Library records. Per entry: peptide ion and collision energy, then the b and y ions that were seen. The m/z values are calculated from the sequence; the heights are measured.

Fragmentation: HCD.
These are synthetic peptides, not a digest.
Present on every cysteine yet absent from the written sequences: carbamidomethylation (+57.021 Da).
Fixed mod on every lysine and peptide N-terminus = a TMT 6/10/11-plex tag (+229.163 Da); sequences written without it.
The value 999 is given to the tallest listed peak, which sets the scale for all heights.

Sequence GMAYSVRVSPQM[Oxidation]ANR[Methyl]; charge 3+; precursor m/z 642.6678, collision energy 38
189.135	999	y1
287.192	170	b1
303.178	90	y2
373.684	170	y6 2+
374.215	210	y3
418.232	180	b2
489.269	430	b3
497.771	619	b7 2+
521.250	60	y4
544.785	40	y9 2+
547.305	100	b8 2+
590.821	460	b9 2+
594.319	90	y10 2+
652.333	519	b4
703.377	609	b11 2+
739.365	629	b5
746.361	140	y6
754.886	50	y13 2+
776.894	110	b12 2+
812.413	80	b13 2+
820.406	90	y14 2+
833.393	130	y7
838.433	470	b6
932.462	70	y8

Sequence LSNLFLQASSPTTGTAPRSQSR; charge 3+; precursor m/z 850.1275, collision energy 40
175.119	559	y1
262.151	60	y2
343.254	490	b1
365.701	80	y6 2+
390.210	50	y3
401.220	70	y7 2+
430.286	300	b2
477.242	130	y4
480.254	50	y9 2+
530.778	60	y10 2+
544.329	689	b3
581.302	30	y11 2+
629.829	180	y12 2+
657.413	979	b4
673.345	50	y13 2+
716.861	50	y14 2+
730.395	100	y6
752.379	80	y15 2+
804.482	999	b5
816.408	60	y16 2+
872.950	60	y17 2+
917.566	370	b6
946.485	80	y18 2+
959.502	50	y9
1003.027	50	y19 2+
1060.549	90	y10
1103.564	160	y21 2+
1116.661	70	b8
1187.632	90	b21 2+
1258.650	90	y12

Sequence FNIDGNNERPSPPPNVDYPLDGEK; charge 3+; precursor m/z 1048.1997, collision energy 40
376.276	559	y1
377.239	330	b1
491.282	549	b2
505.318	70	y2
562.340	999	y3
604.366	160	b3
645.325	100	b9 2+
677.367	220	y4
693.852	30	b10 2+
719.393	599	b4
737.368	110	b11 2+
776.414	100	b5
785.894	20	b12 2+
786.909	60	y12 2+
790.451	70	y5
834.421	50	b13 2+
887.504	490	y6
890.457	150	b6
939.968	60	b15 2+
1004.500	110	b7
1047.016	240	b17 2+
1050.567	260	y7
1133.542	160	b8
1165.594	60	y8
1264.662	40	y9
1289.644	30	b9
1475.758	50	y11
1572.811	40	y12

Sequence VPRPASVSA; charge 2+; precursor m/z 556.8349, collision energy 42
177.087	569	y2
276.155	30	y3
329.239	999	b1
340.226	30	b4 2+
363.187	10	y4
375.745	70	b5 2+
419.261	270	b6 2+
468.795	130	b7 2+
512.311	170	b8 2+
531.277	230	y6
582.393	40	b3
687.378	20	y7
750.482	20	b5
784.431	739	y8
837.514	50	b6
936.583	20	b7

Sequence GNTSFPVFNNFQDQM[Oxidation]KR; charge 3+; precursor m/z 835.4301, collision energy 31
175.119	77	y1
404.239	192	y4 2+
502.282	38	b3
589.314	77	b4
736.383	269	b5
836.427	999	y11 2+
884.954	77	y12 2+
932.504	115	b7
1079.572	38	b8
1165.586	38	b16 2+
1697.812	38	b13

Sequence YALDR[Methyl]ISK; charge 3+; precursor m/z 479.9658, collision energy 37
288.700	10	y3 2+
373.758	879	y4 2+
376.276	220	y1
393.234	210	b1
431.271	40	y5 2+
431.753	160	b5 2+
463.308	999	y2
487.813	60	y6 2+
523.332	230	y7 2+
531.811	60	b7 2+
576.392	440	y3
577.355	260	b3
692.382	569	b4